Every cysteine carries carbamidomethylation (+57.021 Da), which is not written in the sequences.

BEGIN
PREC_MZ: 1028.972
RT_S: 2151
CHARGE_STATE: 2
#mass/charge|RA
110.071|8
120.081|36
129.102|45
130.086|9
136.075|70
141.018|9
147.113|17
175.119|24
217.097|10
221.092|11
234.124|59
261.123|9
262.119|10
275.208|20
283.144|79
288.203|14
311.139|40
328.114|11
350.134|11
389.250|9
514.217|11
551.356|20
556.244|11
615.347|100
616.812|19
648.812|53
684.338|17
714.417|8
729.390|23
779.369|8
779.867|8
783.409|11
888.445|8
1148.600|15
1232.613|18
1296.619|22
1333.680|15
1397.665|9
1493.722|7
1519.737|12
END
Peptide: YFYGEGQSM[Oxidation]YTYYLKK - highly likely, 90%
Modified residues: oxidation on M9
Elemental formula: C98H133N19O28S
Intensity explained: 45%
Cleavages seen: 6 of 15
Precursor neutral mass: 2055.929 Da
Order not shown by the fragments: Y1-F2, Y3-E5, G6-T11, Y13-L14
Marked peaks: 120.081: F immonium; 129.102: y1-18; 130.086: y1-17; 136.075: Y immonium; 147.113: y1; 275.208: y2; 283.144: a2; 311.139: b2; 350.134: internal-YGE; 551.356: y4; 714.417: y5; 1148.600: y9-64; 1333.680: y11-64; 1397.665: y11; 1519.737: y13-64

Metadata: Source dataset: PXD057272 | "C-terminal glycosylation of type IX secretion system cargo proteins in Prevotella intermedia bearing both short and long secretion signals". Origin (species): Prevotella intermedia ATCC 25611 = DSM 20706. Sample details: strain: ATCC 25611; medium: brain-heart infusion and tryptic soy broth with hemin, vitamin K and cysteine; time: 24 h growth. The digesting enzyme was trypsin. The instrument in this experiment was Orbitrap Fusion Lumos.